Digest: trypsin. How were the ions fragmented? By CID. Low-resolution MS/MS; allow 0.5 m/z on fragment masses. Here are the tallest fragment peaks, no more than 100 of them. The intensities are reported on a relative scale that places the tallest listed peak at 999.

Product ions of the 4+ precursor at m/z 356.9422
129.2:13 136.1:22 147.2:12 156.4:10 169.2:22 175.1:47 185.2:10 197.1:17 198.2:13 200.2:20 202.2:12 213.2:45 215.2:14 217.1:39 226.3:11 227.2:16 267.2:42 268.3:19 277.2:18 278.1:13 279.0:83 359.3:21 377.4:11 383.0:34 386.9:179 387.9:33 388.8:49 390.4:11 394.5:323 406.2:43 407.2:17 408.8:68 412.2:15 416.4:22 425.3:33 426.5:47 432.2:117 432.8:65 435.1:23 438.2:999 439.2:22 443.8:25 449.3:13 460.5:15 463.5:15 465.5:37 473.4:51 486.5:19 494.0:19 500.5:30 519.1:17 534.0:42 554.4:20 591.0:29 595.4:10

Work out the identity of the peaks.
438.2 y10+++, 394.5 y9+++, 432.2 y10-H2O+++, 408.8 y6++, 175.1 y1, 534.0 y8++, 217.1 a2, 465.5 y7++, 425.3 y3, 591.0 y9++, 136.1 imm(Y), 554.4 y4

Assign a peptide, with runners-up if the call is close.
  IMNHLVYELHR - 99%